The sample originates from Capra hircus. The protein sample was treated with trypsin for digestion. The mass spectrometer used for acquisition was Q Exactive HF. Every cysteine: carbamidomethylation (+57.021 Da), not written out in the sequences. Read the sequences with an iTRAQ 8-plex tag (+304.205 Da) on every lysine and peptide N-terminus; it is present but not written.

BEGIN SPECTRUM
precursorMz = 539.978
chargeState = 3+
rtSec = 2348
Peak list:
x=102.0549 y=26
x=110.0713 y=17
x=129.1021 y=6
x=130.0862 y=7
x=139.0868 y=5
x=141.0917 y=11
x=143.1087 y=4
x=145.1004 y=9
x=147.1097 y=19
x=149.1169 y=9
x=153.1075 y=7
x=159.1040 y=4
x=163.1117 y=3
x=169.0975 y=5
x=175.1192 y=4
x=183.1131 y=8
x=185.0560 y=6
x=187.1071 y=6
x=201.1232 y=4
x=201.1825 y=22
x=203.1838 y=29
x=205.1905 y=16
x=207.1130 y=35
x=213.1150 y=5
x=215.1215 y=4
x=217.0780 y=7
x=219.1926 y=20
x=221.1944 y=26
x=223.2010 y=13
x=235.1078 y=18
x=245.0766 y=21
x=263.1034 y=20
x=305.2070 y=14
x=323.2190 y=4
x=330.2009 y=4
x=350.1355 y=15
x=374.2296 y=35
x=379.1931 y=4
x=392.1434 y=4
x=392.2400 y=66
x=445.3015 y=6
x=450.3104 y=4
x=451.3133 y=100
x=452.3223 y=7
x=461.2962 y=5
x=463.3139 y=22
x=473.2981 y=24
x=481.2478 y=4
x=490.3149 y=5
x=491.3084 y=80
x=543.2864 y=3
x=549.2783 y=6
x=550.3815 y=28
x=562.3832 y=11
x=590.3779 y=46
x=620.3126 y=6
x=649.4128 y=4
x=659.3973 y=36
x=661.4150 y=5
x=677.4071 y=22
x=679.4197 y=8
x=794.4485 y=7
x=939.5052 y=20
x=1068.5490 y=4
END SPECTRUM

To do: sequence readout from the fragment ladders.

The precursor, m/z 539.978 with charge state 3+, has neutral mass 1616.912 Da.

y fragments, read from the C-terminus, starting with one water and one proton (19.018):
y1 451.3133: +432.2955 = K(+304.21)
y2 550.3815: +99.0682 = V
y3 679.4197: +129.0382 = E
y4 794.4485: +115.0288 = D
Remainder from the last y ion to MH+: 823.47 = a gap, left open

b ions read from the N-terminal end; the starting point is a proton (1.007):
b1 392.2400: +391.2327 = S with the terminal +304.21
b2 491.3084: +99.0684 = V
b3 590.3779: +99.0695 = V
b4 677.4071: +87.0292 = S
b6 939.5052: +262.0981 = tentatively D + F, or M + M, order unknown
b7 1068.5490: +129.0438 = E
Difference between MH+ less water and the last b ion: 531.36 = tentatively K(+304.21) + V, order unknown

From b 677.4071, y 794.4485 and the neutral mass: 147.07 = F

Match: SVVSFDEVK, calculated mass 1616.923 Da.

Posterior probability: 0.99
Labelled peaks: y1 at 451.3133, b2 at 491.3084, b1 at 392.2400, b3 at 590.3779, b4-H2O at 659.3973, int(SF-CO) at 207.1130, y2 at 550.3815, imm E at 102.0549, b2-H2O at 473.2981, a2 at 463.3139, b4 at 677.4071, int(DE) at 245.0766, b6 at 939.5052, int(SF) at 235.1078, intact tag at 305.2070, a3 at 562.3832, y3 at 679.4197, int(DE-CO) at 217.0780, y4 at 794.4485, int(VS) at 187.1071, y3-H2O at 661.4150, int(VS-H2O) at 169.0975, b7 at 1068.5490, a4 at 649.4128, int(FDE) at 392.1434